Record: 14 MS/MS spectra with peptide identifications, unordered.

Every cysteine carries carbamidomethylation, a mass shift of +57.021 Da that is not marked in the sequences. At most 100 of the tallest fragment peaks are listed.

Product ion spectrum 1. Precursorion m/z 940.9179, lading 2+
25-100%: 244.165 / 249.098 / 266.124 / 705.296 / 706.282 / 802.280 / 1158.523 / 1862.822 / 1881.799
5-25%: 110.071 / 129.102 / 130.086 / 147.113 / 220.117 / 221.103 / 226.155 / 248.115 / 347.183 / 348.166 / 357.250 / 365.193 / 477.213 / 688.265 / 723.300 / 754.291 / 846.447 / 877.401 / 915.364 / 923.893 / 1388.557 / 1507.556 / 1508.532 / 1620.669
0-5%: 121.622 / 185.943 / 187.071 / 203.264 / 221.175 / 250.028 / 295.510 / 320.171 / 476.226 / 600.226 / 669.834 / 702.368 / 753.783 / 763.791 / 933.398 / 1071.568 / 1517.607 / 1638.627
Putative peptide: QHVENDPGSNEDSDIPK [probable, 90%]
Organism: Danio rerio
Peak annotations: [(110.07, "imm H"), (129.10, "y1-H2O+"), (130.09, "y1-NH3+"), (147.11, "y1+"), (226.16, "y2-H2O+"), (244.17, "y2+"), (248.12, "b2-H2O+"), (249.10, "b2-NH3+"), (266.12, "b2+"), (347.18, "b3-H2O+"), (348.17, "b3-NH3+"), (357.25, "y3+"), (365.19, "b3+"), (476.23, "b4-H2O+"), (477.21, "b4-NH3+"), (600.23, "int. PGSNED"), (706.28, "b6-NH3+"), (723.30, "b6+"), (753.78, "b14-H2O++"), (1158.52, "y11+"), (1507.56, "b14-NH3+")]

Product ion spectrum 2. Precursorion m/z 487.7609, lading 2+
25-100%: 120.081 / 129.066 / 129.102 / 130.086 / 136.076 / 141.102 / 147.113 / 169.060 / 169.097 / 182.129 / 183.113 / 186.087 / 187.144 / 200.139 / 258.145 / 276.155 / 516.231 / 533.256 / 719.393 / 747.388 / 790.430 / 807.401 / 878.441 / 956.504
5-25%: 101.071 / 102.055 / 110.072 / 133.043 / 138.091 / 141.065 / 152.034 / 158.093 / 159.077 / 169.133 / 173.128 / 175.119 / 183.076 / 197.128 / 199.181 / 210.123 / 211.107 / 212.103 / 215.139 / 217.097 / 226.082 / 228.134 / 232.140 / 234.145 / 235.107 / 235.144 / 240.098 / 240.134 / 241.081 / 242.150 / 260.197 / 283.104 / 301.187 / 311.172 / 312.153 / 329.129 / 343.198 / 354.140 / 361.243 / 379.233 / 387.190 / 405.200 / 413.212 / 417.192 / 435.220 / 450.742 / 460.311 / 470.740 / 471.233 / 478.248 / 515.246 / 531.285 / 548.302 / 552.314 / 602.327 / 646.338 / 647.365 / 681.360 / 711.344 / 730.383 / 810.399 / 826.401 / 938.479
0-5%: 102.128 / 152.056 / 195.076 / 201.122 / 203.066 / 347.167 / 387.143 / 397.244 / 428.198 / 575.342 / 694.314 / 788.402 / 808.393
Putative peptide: QVTIQEEK [confident, 99%]
Organism: Danio rerio
Peak annotations: [(101.07, "a1+"), (102.06, "imm E"), (129.10, "y1-H2O+"), (130.09, "y1-NH3+"), (147.11, "y1+"), (200.14, "a2+"), (210.12, "b2-H2O+"), (211.11, "b2-NH3+"), (228.13, "b2+"), (258.15, "y2-H2O+"), (276.16, "y2+"), (301.19, "a3+"), (311.17, "b3-H2O+"), (312.15, "b3-NH3+"), (343.20, "int. TIQ"), (387.19, "y3-H2O+"), (405.20, "y3+"), (515.25, "y4-H2O+"), (516.23, "y4-NH3+"), (533.26, "y4+"), (552.31, "b5-H2O+"), (646.34, "y5+"), (681.36, "b6-H2O+"), (747.39, "y6+"), (810.40, "b7-H2O+")]

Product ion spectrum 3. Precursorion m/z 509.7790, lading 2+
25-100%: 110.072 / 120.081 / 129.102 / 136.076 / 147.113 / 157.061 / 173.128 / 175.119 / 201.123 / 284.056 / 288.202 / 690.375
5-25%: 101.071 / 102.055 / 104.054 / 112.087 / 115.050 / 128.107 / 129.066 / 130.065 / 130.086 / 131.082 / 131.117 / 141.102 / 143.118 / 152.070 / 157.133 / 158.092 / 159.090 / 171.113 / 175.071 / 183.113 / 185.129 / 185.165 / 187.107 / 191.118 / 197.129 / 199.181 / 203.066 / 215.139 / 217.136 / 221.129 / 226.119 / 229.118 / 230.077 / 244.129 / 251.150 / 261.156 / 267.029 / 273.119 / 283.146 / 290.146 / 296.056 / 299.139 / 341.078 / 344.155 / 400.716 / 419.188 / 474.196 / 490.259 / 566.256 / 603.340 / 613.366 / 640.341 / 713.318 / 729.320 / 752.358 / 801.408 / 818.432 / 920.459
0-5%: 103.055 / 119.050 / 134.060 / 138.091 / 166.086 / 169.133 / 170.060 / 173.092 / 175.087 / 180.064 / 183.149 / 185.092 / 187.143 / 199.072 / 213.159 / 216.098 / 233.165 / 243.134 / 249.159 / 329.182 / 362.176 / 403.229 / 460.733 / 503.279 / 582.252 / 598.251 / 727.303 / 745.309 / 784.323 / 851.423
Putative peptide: SLQSLSDLR [confident, 99%]
Organism: Danio rerio
Peak annotations: [(101.07, "imm Q"), (112.09, "imm R-NH3"), (158.09, "y1-NH3+"), (173.13, "a2+"), (175.12, "y1+"), (183.11, "b2-H2O+"), (201.12, "b2+"), (288.20, "y2+"), (329.18, "b3+"), (400.72, "y7-H2O++"), (403.23, "y3+"), (490.26, "y4+"), (603.34, "y5+"), (690.38, "y6+"), (801.41, "y7-NH3+"), (818.43, "y7+")]

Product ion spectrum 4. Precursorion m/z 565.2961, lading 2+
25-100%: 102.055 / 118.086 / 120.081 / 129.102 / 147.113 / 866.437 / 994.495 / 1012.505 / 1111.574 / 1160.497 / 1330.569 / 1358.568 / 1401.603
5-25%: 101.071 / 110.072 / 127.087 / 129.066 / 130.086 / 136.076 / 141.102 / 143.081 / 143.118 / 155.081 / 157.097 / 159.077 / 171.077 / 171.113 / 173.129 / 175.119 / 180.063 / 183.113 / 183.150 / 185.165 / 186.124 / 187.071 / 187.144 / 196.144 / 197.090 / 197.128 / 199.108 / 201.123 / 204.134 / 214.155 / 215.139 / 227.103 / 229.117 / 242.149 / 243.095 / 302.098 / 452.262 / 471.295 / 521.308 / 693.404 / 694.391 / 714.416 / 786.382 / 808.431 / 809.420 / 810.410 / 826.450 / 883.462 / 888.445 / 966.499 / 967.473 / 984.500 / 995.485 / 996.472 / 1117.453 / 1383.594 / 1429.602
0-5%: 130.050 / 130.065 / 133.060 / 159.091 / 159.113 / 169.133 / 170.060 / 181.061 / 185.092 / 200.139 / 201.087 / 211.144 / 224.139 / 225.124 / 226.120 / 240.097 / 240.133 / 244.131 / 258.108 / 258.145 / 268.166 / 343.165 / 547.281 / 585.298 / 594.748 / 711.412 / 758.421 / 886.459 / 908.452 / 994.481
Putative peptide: QLARIEDGEV [confident, 99%]
Organism: Danio rerio
Peak annotations: [(101.07, "a1+"), (102.06, "imm E"), (118.09, "y1+"), (214.16, "a2+"), (224.14, "b2-H2O+"), (225.12, "b2-NH3+"), (229.12, "y2-H2O+"), (242.15, "b2+"), (302.10, "int. EDG"), (452.26, "b4-NH3+"), (693.40, "b6-H2O+"), (694.39, "b6-NH3+"), (711.41, "b6+"), (808.43, "b7-H2O+"), (809.42, "b7-NH3+"), (826.45, "b7+"), (866.44, "b8-NH3+"), (883.46, "b8+"), (888.45, "y8+"), (984.50, "y9-NH3+"), (994.50, "b9-H2O+"), (995.49, "b9-NH3+"), (1012.51, "b9+")]

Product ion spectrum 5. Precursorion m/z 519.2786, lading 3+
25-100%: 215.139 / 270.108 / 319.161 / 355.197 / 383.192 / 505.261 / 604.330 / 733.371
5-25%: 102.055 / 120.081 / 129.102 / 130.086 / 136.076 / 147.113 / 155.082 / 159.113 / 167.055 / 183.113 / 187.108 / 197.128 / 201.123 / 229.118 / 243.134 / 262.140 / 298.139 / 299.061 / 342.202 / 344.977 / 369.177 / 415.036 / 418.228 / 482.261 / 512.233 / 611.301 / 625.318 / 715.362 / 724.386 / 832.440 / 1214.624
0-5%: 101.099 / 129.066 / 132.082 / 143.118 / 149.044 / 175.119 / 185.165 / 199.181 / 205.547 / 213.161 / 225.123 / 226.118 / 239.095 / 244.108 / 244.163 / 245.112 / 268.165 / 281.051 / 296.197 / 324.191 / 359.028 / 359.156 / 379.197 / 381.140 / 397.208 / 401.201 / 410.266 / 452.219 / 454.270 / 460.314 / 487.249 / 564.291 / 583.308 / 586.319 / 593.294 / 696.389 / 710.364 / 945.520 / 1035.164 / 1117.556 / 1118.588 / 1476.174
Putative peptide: EIVPGDIVEVSVGDK [confident, 99%]
Peak annotations: [(102.06, "a1+"), (129.10, "y1-H2O+"), (130.09, "y1-NH3+"), (147.11, "y1+"), (155.08, "int. PG"), (159.11, "int. VS-CO"), (185.17, "int. IV-CO"), (187.11, "int. VS"), (197.13, "int. VP"), (201.12, "int. DI-CO"), (213.16, "int. IV"), (215.14, "a2+"), (225.12, "b2-H2O+"), (229.12, "int. DI"), (243.13, "b2+"), (245.11, "y2-NH3+"), (262.14, "y2+"), (270.11, "int. PGD"), (319.16, "y3+"), (324.19, "b3-H2O+"), (342.20, "b3+"), (359.16, "int. SVGD"), (369.18, "int. VPGD"), (383.19, "int. PGDI"), (401.20, "y4-NH3+"), (418.23, "y4+"), (482.26, "int. PGDIV"), (487.25, "y5-H2O+"), (505.26, "y5+"), (583.31, "a6+"), (586.32, "y6-H2O+"), (593.29, "b6-H2O+"), (604.33, "y6+"), (611.30, "b6+"), (696.39, "a7+"), (715.36, "y7-H2O+"), (724.39, "b7+"), (733.37, "y7+"), (832.44, "y8+"), (945.52, "y9+"), (1214.62, "y12+")]

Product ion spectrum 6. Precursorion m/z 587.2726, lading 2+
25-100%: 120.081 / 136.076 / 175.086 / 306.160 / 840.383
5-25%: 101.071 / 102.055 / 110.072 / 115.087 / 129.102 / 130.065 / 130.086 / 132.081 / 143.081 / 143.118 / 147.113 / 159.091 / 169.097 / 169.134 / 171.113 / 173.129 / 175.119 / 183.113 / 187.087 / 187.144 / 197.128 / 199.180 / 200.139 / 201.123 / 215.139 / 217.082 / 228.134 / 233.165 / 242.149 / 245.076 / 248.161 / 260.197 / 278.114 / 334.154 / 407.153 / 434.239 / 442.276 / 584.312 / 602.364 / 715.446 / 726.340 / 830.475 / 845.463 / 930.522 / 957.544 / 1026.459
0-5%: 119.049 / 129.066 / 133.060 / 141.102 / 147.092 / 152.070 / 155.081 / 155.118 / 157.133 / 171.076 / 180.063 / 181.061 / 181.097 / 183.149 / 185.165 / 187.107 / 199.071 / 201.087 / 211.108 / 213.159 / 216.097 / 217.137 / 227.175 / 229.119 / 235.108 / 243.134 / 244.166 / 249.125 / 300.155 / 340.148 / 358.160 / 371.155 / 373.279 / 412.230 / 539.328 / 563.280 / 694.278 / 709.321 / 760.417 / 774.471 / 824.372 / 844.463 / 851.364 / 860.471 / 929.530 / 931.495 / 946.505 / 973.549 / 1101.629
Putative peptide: FWNYEWTK [confident, 99%]
Organism: Danio rerio
Peak annotations: [(102.06, "imm E"), (120.08, "imm F"), (129.10, "y1-H2O+"), (130.09, "y1-NH3+"), (136.08, "imm Y"), (147.11, "y1+"), (159.09, "imm W"), (248.16, "y2+"), (306.16, "a2+"), (334.15, "b2+"), (407.15, "int. NYE"), (434.24, "y3+"), (563.28, "y4+"), (709.32, "y5-NH3+"), (726.34, "y5+"), (840.38, "y6+"), (1026.46, "y7+")]

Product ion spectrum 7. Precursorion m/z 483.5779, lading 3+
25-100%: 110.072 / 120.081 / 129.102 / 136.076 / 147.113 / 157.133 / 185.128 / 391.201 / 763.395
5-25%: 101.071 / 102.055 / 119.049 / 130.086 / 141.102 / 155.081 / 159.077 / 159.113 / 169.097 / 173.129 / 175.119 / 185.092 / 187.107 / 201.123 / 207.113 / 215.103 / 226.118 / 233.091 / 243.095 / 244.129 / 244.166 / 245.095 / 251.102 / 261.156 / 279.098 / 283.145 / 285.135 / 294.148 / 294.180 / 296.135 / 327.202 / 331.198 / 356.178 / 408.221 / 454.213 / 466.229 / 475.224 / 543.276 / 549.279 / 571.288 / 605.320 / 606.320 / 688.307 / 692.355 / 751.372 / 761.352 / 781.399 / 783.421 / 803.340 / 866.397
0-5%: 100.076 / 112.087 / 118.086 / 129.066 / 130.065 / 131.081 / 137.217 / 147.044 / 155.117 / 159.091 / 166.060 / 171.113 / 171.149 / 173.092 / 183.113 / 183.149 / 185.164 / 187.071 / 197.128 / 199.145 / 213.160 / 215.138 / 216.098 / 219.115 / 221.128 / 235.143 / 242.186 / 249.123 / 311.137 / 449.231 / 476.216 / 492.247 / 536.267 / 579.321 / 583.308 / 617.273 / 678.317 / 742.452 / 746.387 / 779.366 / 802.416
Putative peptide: ASHPGVETVYFNK [confident, 99%]
Organism: Danio rerio
Peak annotations: [(102.06, "imm E"), (110.07, "imm H"), (120.08, "imm F"), (129.10, "y1-H2O+"), (130.09, "y1-NH3+"), (131.08, "y2++"), (136.08, "imm Y"), (147.11, "y1+"), (159.08, "b2+"), (244.13, "y2-NH3+"), (261.16, "y2+"), (296.14, "b3+"), (391.20, "y3-NH3+"), (408.22, "y3+"), (549.28, "b6+"), (571.29, "y4+"), (583.31, "int. PGVETV"), (678.32, "b7+"), (751.37, "a8+"), (761.35, "b8-H2O+"), (779.37, "b8+")]

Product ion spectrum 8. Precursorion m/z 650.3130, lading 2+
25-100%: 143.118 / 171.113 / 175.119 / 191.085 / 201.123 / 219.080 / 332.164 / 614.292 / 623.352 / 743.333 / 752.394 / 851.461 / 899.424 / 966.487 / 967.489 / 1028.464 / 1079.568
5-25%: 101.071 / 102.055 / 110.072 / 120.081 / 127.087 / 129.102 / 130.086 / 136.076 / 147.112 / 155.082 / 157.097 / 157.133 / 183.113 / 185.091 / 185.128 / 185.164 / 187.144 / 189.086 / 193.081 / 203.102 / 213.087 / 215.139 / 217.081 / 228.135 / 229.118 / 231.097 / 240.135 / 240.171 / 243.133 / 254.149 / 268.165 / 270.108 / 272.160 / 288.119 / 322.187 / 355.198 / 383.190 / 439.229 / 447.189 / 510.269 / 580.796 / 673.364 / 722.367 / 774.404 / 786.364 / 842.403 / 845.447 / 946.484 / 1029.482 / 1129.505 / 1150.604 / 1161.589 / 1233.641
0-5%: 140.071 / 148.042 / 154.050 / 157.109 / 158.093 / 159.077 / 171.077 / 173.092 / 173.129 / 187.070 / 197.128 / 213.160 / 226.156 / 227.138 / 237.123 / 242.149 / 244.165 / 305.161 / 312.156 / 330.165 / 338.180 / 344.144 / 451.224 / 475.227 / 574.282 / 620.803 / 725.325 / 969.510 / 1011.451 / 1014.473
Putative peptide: GLTEGVEYEFR [confident, 99%]
Organism: Danio rerio
Peak annotations: [(102.06, "imm E"), (120.08, "imm F"), (136.08, "imm Y"), (143.12, "a2+"), (157.11, "y1-H2O+"), (158.09, "y1-NH3+"), (171.11, "b2+"), (175.12, "y1+"), (244.17, "a3+"), (254.15, "b3-H2O+"), (270.11, "int. TEG-H2O"), (272.16, "b3+"), (288.12, "int. TEG"), (305.16, "y2-NH3+"), (322.19, "y2+"), (383.19, "b4-H2O+"), (451.22, "y3+"), (614.29, "y4+"), (725.33, "y5-H2O+"), (743.33, "y5+"), (842.40, "y6+"), (899.42, "y7+"), (1011.45, "y8-NH3+"), (1028.46, "y8+"), (1129.51, "y9+")]

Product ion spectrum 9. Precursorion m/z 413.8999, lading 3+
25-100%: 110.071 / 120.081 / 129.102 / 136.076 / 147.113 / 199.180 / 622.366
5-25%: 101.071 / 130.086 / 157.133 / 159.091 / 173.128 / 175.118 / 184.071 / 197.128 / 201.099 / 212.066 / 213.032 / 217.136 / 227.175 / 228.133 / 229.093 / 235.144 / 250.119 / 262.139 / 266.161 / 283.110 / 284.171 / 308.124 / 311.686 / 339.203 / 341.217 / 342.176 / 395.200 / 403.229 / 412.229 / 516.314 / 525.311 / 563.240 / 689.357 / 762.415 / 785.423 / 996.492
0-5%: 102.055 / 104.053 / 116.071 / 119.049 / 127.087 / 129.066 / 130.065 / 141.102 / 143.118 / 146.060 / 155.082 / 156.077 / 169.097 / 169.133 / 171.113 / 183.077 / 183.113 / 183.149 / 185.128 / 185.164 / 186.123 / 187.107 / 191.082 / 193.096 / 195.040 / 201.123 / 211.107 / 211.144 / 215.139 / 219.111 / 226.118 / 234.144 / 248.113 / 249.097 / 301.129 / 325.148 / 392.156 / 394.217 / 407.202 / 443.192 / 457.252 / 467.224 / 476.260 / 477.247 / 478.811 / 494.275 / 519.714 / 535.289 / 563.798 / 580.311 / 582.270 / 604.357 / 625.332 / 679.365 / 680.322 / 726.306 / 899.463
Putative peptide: ILNNYPLQHK [confident, 99%]
Organism: Danio rerio
Peak annotations: [(101.07, "imm Q"), (110.07, "imm H"), (129.10, "y1-H2O+"), (130.09, "y1-NH3+"), (136.08, "imm Y"), (147.11, "y1+"), (183.15, "int. PL-CO"), (199.18, "a2+"), (201.10, "int. NN-CO"), (211.14, "int. PL"), (227.18, "b2+"), (228.13, "int. LN"), (229.09, "int. NN"), (266.16, "y2-H2O+"), (284.17, "y2+"), (311.69, "y5++"), (339.20, "int. PLQ"), (341.22, "b3+"), (342.18, "int. LNN"), (392.16, "int. NNY"), (394.22, "y3-H2O+"), (395.20, "y3-NH3+"), (412.23, "y3+"), (476.26, "int. PLQH"), (525.31, "y4+"), (563.80, "y9++"), (622.37, "y5+"), (785.42, "y6+"), (899.46, "y7+"), (996.49, "y8-NH3+")]

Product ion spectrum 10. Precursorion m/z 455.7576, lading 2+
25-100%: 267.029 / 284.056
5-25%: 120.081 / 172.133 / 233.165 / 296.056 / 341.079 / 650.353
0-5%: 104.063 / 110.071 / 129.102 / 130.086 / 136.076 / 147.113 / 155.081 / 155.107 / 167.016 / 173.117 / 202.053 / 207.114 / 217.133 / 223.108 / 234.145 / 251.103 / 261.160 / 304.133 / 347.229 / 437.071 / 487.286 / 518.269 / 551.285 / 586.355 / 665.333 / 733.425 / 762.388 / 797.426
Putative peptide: LFVGM[Oxidation]ISK [confident, 99%]
Organism: Danio rerio
Peak annotations: [(120.08, "imm F"), (129.10, "y1-H2O+"), (130.09, "y1-NH3+"), (147.11, "y1+"), (233.17, "a2+"), (234.15, "y2+"), (261.16, "b2+"), (347.23, "y3+"), (487.29, "y5-CH4SO+"), (551.29, "y5+"), (586.36, "y6-CH4SO+"), (650.35, "y6+"), (733.43, "y7-CH4SO+"), (797.43, "y7+")]

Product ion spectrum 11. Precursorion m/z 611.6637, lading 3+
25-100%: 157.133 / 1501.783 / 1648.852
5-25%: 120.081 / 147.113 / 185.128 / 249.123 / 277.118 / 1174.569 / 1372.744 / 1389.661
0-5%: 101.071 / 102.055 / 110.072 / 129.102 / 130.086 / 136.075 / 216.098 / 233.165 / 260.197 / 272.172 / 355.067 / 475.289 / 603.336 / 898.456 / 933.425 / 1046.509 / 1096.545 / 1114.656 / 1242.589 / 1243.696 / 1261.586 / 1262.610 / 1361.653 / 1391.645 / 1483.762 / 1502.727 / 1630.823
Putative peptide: AIFEEELRELQSQIK [confident, 99%]
Organism: Danio rerio
Peak annotations: [(101.07, "imm Q"), (102.06, "imm E"), (120.08, "imm F"), (129.10, "y1-H2O+"), (130.09, "y1-NH3+"), (147.11, "y1+"), (157.13, "a2+"), (185.13, "b2+"), (216.10, "int. QS"), (249.12, "int. FE-CO"), (260.20, "y2+"), (277.12, "int. FE"), (475.29, "y4+"), (1114.66, "y9+"), (1243.70, "y10+"), (1372.74, "y11+"), (1483.76, "y12-H2O+"), (1501.78, "y12+"), (1648.85, "y13+")]

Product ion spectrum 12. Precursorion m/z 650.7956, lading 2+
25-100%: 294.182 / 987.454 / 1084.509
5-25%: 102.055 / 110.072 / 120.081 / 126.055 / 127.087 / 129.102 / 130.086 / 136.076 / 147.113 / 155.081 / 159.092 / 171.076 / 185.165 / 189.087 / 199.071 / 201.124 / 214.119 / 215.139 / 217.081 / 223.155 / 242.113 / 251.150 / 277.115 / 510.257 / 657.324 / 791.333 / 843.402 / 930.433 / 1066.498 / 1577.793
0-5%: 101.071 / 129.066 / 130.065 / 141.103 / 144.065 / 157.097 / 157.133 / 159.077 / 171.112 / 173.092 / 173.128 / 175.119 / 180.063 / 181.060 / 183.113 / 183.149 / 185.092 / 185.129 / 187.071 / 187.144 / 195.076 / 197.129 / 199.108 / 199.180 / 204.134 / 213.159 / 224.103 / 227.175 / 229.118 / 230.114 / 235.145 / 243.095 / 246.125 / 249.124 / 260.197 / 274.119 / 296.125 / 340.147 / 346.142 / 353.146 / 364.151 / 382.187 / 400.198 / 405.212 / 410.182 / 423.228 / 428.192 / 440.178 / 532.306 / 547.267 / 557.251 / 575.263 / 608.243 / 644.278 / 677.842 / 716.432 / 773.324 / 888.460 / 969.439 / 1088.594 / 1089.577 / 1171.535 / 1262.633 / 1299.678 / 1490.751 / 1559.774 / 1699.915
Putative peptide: ESPGSWFSEFK [confident, 99%]
Organism: Danio rerio
Peak annotations: [(102.06, "a1+"), (120.08, "imm F"), (127.09, "int. PG-CO"), (129.10, "y1-H2O+"), (130.09, "y1-NH3+"), (147.11, "y1+"), (155.08, "int. PG"), (157.10, "int. SP-CO"), (159.09, "imm W"), (185.09, "int. SP"), (189.09, "a2+"), (199.07, "b2-H2O+"), (217.08, "b2+"), (224.10, "int. SPG-H2O"), (242.11, "int. SPG"), (246.13, "int. SW-CO"), (274.12, "int. SW"), (294.18, "y2+"), (296.13, "b3-H2O+"), (346.14, "int. FSE-H2O"), (353.15, "b4-H2O+"), (364.15, "int. FSE"), (405.21, "y3-H2O+"), (423.23, "y3+"), (428.19, "int. PGSW"), (440.18, "b5-H2O+"), (510.26, "y4+"), (575.26, "int. PGSWF"), (657.32, "y5+"), (773.32, "b7-H2O+"), (791.33, "b7+"), (843.40, "y6+"), (930.43, "y7+"), (969.44, "y8-H2O+"), (987.45, "y8+"), (1066.50, "y9-H2O+"), (1084.51, "y9+"), (1171.54, "y10+")]

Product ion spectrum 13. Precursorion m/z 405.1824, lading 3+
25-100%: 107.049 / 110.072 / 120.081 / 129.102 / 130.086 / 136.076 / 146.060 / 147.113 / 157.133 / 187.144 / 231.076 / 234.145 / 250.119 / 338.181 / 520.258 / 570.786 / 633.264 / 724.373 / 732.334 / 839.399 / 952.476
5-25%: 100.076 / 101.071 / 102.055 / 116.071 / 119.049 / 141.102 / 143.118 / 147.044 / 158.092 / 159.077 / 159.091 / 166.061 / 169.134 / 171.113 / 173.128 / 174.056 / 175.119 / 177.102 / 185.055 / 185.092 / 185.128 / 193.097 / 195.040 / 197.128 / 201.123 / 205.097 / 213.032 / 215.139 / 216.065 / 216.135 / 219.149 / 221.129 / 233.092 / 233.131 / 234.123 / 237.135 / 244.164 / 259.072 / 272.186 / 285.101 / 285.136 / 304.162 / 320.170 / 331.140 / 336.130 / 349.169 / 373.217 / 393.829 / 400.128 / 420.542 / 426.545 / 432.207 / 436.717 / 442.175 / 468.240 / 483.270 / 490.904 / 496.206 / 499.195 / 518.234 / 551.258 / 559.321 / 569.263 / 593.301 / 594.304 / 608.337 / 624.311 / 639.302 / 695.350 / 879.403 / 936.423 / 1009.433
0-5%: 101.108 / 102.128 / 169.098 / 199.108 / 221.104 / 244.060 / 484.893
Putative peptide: NYGFVHM[Oxidation]DSK [confident, 99%]
Organism: Danio rerio
Peak annotations: [(101.11, "imm K"), (110.07, "imm H"), (120.08, "imm F"), (129.10, "y1-H2O+"), (130.09, "y1-NH3+"), (136.08, "imm Y"), (147.11, "y1+"), (216.14, "y2-H2O+"), (234.15, "y2+"), (250.12, "a2+"), (349.17, "y3+"), (400.13, "int. HM[Oxidation]D"), (432.21, "y4-CH4SO+"), (496.21, "y4+"), (499.20, "int. VHM[Oxidation]D"), (569.26, "y5-CH4SO+"), (633.26, "y5+"), (732.33, "y6+"), (879.40, "y7+"), (936.42, "y8+")]

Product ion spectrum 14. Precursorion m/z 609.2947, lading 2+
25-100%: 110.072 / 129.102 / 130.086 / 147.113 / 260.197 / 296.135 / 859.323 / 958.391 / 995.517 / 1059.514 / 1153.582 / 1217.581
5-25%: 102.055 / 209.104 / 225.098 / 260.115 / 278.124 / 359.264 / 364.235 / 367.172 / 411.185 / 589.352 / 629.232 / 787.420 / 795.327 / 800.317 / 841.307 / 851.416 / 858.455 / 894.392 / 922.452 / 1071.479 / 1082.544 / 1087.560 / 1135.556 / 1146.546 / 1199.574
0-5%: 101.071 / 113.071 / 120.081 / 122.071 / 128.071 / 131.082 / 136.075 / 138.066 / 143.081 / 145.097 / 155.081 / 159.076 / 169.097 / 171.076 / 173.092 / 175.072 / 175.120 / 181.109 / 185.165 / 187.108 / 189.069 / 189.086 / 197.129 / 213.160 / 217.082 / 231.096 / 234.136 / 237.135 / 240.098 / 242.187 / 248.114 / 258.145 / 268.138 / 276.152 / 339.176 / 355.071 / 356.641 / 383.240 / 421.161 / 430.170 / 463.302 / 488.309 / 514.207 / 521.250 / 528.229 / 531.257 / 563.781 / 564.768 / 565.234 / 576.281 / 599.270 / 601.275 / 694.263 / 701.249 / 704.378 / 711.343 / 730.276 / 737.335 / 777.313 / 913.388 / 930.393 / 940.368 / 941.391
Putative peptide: ASHAM[Oxidation]DTEVIK [confident, 99%]
Organism: Danio rerio
Peak annotations: [(102.06, "imm E"), (110.07, "imm H"), (129.10, "y1-H2O+"), (130.09, "y1-NH3+"), (131.08, "a2+"), (147.11, "y1+"), (159.08, "b2+"), (181.11, "int. HA-CO"), (185.17, "int. VI-CO"), (189.09, "int. DT-CO"), (209.10, "int. HA"), (213.16, "int. VI"), (217.08, "int. DT"), (225.10, "int. SH"), (231.10, "int. TE"), (242.19, "y2-H2O+"), (260.20, "y2+"), (268.14, "a3+"), (278.12, "b3-H2O+"), (296.14, "b3+"), (339.18, "a4+"), (356.64, "b7-H2O++"), (359.26, "y3+"), (367.17, "b4+"), (421.16, "b8-H2O++"), (430.17, "b8++"), (488.31, "y4+"), (514.21, "b5+"), (521.25, "y9-H2O++"), (564.77, "y10-H2O++"), (565.23, "b6-CH4SO+"), (589.35, "y5+"), (629.23, "b6+"), (704.38, "y6+"), (730.28, "b7+"), (787.42, "y7-CH4SO+"), (795.33, "b8-CH4SO+"), (841.31, "b8-H2O+"), (851.42, "y7+"), (858.46, "y8-CH4SO+"), (859.32, "b8+"), (894.39, "b9-CH4SO+"), (922.45, "y8+"), (930.39, "a9+"), (958.39, "b9+"), (995.52, "y9-CH4SO+"), (1059.51, "y9+"), (1071.48, "b10+"), (1082.54, "y10-CH4SO+"), (1146.55, "y10+"), (1217.58, "precursor+")]

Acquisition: Sample organism: Danio rerio. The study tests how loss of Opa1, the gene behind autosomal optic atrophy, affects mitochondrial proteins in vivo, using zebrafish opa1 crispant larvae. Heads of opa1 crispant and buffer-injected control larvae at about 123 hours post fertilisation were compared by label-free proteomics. Protein cleavage by trypsin. The experiment used Q Exactive as its mass spectrometer. Note that fragments of known charge are reported as if singly charged.